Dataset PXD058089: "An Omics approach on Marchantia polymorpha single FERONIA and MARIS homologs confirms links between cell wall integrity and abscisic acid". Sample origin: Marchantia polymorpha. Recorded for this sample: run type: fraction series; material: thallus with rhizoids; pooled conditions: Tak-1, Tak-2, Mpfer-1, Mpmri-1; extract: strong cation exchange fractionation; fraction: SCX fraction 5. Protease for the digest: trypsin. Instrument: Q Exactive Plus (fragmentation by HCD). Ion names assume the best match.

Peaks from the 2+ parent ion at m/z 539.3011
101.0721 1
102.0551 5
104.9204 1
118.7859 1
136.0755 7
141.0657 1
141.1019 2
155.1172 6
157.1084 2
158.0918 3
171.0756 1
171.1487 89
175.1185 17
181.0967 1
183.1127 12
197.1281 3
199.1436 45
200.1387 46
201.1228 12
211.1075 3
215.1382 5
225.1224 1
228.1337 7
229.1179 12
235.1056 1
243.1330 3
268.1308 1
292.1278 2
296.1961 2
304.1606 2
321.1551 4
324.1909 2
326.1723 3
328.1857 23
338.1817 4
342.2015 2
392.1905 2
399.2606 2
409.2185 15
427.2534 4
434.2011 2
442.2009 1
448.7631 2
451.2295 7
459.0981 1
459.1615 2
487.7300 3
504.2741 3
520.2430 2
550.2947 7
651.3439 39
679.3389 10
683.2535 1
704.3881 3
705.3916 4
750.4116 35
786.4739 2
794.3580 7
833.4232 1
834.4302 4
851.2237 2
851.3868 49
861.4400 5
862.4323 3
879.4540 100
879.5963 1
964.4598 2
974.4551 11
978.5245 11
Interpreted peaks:
175.1185 y1
338.1817 y2
409.2185 y3
651.3439 y5
326.1723 y5(2+)
750.4116 y6
879.4540 y7
978.5245 y8
199.1436 b2
328.1857 b3
427.2534 b4
157.1084 y1-18
158.0918 y1-17
321.1551 y2-17
392.1905 y3-17
861.4400 y7-18
862.4323 y7-17
171.1487 a2
399.2606 a4
201.1228 internal-VE-28
211.1075 internal-VE-18
215.1382 internal-IE-28
225.1224 internal-IE-18
229.1179 internal-VE
235.1056 internal-AY
243.1330 internal-IE
324.1909 internal-EVI-18
342.2015 internal-EVI
102.0551 imm E
136.0755 imm Y
Candidate sequences: {"VVEVIEAYR": "confident, 99%"}
Calculated mass: 1076.5866 Da; Precursor mass error: +1.0 ppm; Matched intensity: 68%; Bonds covered: 7 of 8; Neutral mass: 1076.588 Da
Looks chimeric with: NLGDEVFER [z=2] - b2 228.1337, y2 304.1606, y3 451.2295, y4 550.2947, y5 679.3389, y7 851.3868